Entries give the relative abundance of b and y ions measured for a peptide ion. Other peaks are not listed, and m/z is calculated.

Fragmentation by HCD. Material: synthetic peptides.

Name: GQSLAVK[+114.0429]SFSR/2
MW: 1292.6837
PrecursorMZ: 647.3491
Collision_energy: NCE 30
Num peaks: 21
175.119 4 y1
186.087 37 b2
262.151 6 y2
273.119 24 b3
369.698 3 y5++
386.203 3 b4
409.219 6 y3
419.233 8 y6++
454.751 9 y7++
457.241 6 b5
496.251 32 y4
511.293 7 y8++
554.809 9 y9++
556.309 2 b6
618.838 6 y10++
738.389 61 y5
798.447 6 b7
837.458 58 y6
908.495 100 y7
1021.579 24 y8
1108.611 55 y9

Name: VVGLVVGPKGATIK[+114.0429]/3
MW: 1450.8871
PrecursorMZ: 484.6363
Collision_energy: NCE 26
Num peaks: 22
199.144 48 b2
256.166 8 b3
261.156 74 y1
369.250 14 b4
374.240 13 y2
414.751 2 y7++
443.261 3 y8++
468.318 5 b5
475.287 4 y3
492.795 12 y9++
542.330 12 y10++
567.386 1 b6
598.872 35 y11++
603.346 2 y5
627.382 100 y12++
676.917 22 y13++
828.494 17 y7
885.515 34 y8
977.614 1 b11
984.584 19 y9
1078.662 4 b12
1083.652 3 y10

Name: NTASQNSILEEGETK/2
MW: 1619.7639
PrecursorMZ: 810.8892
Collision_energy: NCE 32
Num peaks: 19
147.113 6 y1
216.098 100 b2
248.160 24 y2
287.135 22 b3
374.167 8 b4
377.203 4 y3
434.225 34 y4
502.226 2 b5
563.267 38 y5
616.269 2 b6
692.310 42 y6
703.301 2 b7
805.394 65 y7
918.478 23 y8
1005.510 37 y9
1119.553 43 y10
1247.611 14 y11
1334.643 47 y12
1405.681 23 y13

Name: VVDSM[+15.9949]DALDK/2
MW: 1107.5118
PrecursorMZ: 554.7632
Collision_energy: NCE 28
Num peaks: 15
147.113 2 y1
199.144 30 b2
262.140 5 y2
314.171 5 b3
375.224 3 y3
398.181 1 y7++
446.261 4 y4
455.695 2 y8++
505.229 6 y9++
561.288 4 y5
708.323 4 y6
795.355 14 y7
847.387 6 b8
910.382 100 y8
1009.451 16 y9

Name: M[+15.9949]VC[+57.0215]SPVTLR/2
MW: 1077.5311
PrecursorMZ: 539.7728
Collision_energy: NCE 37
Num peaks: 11
175.119 56 y1
247.111 15 b2
288.203 6 y2
293.190 6 y5++
389.251 13 y3
407.142 5 b3
488.319 5 y4
585.372 46 y5
672.404 53 y6
832.435 100 y7
931.503 13 y8

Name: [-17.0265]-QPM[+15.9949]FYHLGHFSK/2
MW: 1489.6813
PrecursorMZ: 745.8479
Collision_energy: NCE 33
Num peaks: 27
147.113 29 y1
209.092 12 b2
234.145 67 y2
356.127 100 b3
381.213 50 y3
413.222 6 y7++
494.754 5 y8++
503.196 22 b4
518.272 16 y4
555.745 19 b9++
568.288 6 y9++
575.294 51 y5
629.279 6 b10++
641.805 5 y10++
666.259 5 b5
672.795 5 b11++
688.378 39 y6
803.318 21 b6
825.437 50 y7
916.402 9 b7
973.424 13 b8
988.500 24 y8
1110.483 12 b9
1135.568 6 y9
1257.551 4 b10
1282.604 2 y10
1344.583 1 b11

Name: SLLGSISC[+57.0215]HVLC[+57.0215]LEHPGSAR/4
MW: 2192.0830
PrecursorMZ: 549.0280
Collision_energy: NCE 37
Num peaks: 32
175.119 6 y1
201.123 40 b2
244.135 9 y5++
312.664 9 y6++
314.207 2 b3
333.188 1 y3
377.186 1 y7++
390.210 10 y4
433.728 2 y8++
459.235 5 y12+++
487.262 100 y5
512.578 3 y13+++
513.743 6 y9++
541.589 8 y14+++
570.285 10 y10++
579.284 3 y15+++
608.294 5 y16+++
619.819 7 y11++
624.321 23 y6
627.302 12 y17+++
664.996 5 y18+++
688.349 12 y12++
753.364 12 y7
768.364 6 y13++
811.880 15 y14++
866.448 9 y8
868.422 2 y15++
911.938 2 y16++
940.449 4 y17++
1026.479 12 y9
1139.563 16 y10
1238.631 7 y11

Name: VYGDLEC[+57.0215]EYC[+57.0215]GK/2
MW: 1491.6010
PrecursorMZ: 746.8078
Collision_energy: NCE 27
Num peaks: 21
147.113 2 y1
204.134 16 y2
263.139 43 b2
320.160 10 b3
364.165 25 y3
435.187 17 b4
527.228 20 y4
529.718 3 y8++
548.271 5 b5
587.231 1 y9++
615.742 4 y10++
656.271 12 y5
677.314 4 b6
697.274 32 y11++
816.302 42 y6
945.344 42 y7
966.387 2 b8
1058.428 24 y8
1173.455 13 y9
1230.477 100 y10
1393.540 11 y11